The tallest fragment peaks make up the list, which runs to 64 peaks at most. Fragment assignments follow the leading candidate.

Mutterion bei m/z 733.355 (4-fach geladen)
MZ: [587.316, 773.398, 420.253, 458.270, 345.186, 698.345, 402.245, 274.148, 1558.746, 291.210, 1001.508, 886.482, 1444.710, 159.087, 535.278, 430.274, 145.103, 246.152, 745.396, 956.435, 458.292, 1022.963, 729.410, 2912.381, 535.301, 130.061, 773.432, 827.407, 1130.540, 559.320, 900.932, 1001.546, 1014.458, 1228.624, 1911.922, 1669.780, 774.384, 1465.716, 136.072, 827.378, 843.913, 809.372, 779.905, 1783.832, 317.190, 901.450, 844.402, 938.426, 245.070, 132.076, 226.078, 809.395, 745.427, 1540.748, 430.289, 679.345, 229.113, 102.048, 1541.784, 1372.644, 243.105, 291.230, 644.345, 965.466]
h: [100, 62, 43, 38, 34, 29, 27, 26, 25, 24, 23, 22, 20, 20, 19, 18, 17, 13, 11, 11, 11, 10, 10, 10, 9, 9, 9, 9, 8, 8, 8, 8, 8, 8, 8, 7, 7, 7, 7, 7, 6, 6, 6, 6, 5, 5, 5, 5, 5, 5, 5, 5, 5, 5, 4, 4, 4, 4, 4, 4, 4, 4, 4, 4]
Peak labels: 291.210 [y1 +K(itraq4)] | 420.253 [y2 +E] | 535.278 [y3 +D] | 698.345 [y4 +Y] | 827.378 [y5 +E] | 956.435 [y6 +E] | 1228.624 [y7 +K(itraq4)] | 679.345 [y8^2+ +E] | 1444.710 [y9 +S] | 1558.746 [y10 +N] | 843.913 [y11^2+ +Q] | 900.932 [y12^2+ +N] | 965.466 [y13^2+ +E] | 1022.963 [y14^2+ +D] | 274.148 [b1 +(itraq4)-E] | 345.186 [b2 +A] | 458.270 [b3 +L] | 587.316 [b4 +E] | 773.398 [b5 +W] | 886.482 [b6 +L] | 1001.508 [b7 +D] | 1130.540 [b8 +E] | 1372.644 [b10 +NQ] | 402.245 [y2-H2O] | 809.372 [y5-H2O] | 938.426 [y6-H2O] | 1540.748 [y10-H2O] | 1669.780 [y11-NH3] | 1783.832 [y12-NH3] | 1014.458 [y14-NH3^2+] | 246.152 [a1] | 317.190 [a2] | 430.274 [a3] | 559.320 [a4] | 745.396 [a5]
Leading candidate: (itraq4)-EALEWLDENQNSEK(itraq4)EEYDEK(itraq4)
P(correct): 0.99
Alternatives: none close
Chemical formula: C118[13C]9H192N29[15N]3O47
Share of listed intensity explained: 76%
Cleavages seen: 19 of 19
Residues whose order the peaks leave open: none

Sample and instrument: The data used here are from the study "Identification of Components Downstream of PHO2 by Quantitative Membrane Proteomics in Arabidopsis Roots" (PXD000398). Biological source: Arabidopsis thaliana. Recorded for this sample: material: root; fraction: SCX fraction 48. The digesting enzyme was trypsin. The mass spectrometer used for acquisition was TripleTOF 5600.